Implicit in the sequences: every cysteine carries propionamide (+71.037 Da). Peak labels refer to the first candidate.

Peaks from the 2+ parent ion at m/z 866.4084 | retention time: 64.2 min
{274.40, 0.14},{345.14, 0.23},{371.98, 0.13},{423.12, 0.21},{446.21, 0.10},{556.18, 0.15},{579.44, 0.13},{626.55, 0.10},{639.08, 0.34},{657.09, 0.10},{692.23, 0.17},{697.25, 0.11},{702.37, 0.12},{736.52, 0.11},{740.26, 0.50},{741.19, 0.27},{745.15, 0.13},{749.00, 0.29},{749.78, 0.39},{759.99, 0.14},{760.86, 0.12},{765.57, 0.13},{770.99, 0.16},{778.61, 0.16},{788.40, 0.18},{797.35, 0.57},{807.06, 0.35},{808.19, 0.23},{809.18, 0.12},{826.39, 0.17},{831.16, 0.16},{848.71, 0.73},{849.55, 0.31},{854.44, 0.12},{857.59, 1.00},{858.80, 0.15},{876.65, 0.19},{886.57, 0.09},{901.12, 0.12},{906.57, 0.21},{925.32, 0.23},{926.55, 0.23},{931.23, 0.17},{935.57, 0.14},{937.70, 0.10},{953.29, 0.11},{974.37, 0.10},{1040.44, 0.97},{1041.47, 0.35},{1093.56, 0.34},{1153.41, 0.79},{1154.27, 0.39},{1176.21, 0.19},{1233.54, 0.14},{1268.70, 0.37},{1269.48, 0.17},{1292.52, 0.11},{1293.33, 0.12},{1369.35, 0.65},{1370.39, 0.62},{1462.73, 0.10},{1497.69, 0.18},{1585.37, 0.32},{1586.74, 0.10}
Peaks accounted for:
- y3, 423.12
- y5, 639.08
- y6, 740.26
- y7, 797.35
- y8, 925.32
- y9, 1040.44
- y10, 1153.41
- y11, 1268.70
- y12, 1369.35
- y13, 1497.69
- y13++, 749.78
- b6, 692.23
- b7, 807.06
- b10, 1093.56
- b14, 1585.37
- b3-H2O, 345.14
- b4-H2O, 446.21
- b9-H2O, 974.37
- b12-NH3, 1292.52
- p-H2O++, 857.59
- y6 isotope, 741.19
- b7 isotope, 808.19
- y9 isotope, 1041.47
- y10 isotope, 1154.27
- y12 isotope, 1370.39
Best match: YAQTDLDQGTTDYLK
P(correct): 99%
PTMs: none; Elemental formula: C75H114N18O29; Calculated mass: 1730.7999 Da; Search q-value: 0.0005; Neutral mass: 1730.802 Da; Order taken from the database: Y1-A2, T11-D12, Y13-L14

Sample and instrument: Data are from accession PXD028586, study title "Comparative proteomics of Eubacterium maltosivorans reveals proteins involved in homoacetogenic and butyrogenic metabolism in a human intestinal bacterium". Sample source (organism): Eubacterium maltosivorans. Sample conditions: material: cells; time: late exponential phase. enzyme=trypsin. Peptides were fragmented with CID and the spectra were recorded on LTQ Orbitrap. MS2 resolution: low (0.5 m/z tolerance).